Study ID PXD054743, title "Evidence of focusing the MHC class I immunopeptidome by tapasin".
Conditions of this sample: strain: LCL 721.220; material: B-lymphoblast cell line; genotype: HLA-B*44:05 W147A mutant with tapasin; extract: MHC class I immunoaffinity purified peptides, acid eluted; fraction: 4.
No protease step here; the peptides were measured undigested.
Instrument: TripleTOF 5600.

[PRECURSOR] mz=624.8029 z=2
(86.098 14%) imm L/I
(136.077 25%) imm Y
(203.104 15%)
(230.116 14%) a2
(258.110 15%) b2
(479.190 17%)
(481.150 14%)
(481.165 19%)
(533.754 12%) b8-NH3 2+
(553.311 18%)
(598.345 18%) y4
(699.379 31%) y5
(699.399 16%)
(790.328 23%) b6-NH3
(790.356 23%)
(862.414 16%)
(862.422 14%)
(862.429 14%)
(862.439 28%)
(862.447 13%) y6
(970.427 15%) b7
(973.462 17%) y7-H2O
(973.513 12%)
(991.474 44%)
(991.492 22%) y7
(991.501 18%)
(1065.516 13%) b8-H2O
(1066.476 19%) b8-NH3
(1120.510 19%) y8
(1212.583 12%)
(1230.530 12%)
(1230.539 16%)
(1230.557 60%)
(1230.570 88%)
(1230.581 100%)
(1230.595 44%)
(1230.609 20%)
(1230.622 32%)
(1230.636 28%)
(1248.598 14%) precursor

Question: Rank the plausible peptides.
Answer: QEEYTRYLF (prob. 0.99)

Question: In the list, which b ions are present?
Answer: b2 and b7.